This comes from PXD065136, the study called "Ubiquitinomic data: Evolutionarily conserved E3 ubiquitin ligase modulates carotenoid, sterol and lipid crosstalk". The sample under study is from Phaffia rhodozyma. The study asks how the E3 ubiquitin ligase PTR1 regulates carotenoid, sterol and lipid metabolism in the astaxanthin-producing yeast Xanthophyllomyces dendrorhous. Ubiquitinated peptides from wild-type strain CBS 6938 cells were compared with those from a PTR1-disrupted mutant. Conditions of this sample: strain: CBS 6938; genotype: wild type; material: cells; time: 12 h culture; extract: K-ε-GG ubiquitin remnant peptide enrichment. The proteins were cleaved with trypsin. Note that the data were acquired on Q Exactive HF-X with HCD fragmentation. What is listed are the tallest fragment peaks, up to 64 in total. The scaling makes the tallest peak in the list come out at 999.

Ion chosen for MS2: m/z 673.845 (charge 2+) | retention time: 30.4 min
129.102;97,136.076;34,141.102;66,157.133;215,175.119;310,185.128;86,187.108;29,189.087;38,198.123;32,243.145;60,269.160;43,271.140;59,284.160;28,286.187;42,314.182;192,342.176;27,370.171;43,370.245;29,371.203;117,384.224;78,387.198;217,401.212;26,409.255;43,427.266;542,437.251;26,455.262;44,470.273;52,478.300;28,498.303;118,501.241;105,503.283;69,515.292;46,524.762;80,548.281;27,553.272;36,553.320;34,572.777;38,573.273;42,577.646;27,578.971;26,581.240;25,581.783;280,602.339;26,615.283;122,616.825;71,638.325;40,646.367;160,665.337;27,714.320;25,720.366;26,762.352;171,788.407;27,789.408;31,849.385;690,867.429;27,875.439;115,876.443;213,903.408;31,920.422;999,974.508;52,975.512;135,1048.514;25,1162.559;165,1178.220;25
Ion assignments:
a2 157.133
y1 175.119
b2 185.128
int(K(gg)A-CO) 286.187
int(K(gg)A) 314.182
y3-NH3 370.171
y3 387.198
int(K(gg)AS) 401.212
b3-H2O 409.255
b3 427.266
b4 498.303
y4 501.241
int(K(gg)ASF) 548.281
y9-H2O++ 572.777
y9-NH3++ 573.273
y9++ 581.783
y5 615.283
y10++ 638.325
y6 762.352
y7 849.385
y8 920.422
y9 1162.559
First choice: ALK(gg)ASFNNPDR, probability 99%
Modified residues: a diglycine remnant of ubiquitin on K3 | Monoisotopic mass: 1345.6739 Da | Share of listed intensity explained: 67% | Cleavages seen: 9 of 10 | Taxon: Phaffia rhodozyma | Neutral mass: 1345.675 Da | Residues the ladder does not order: P9-D10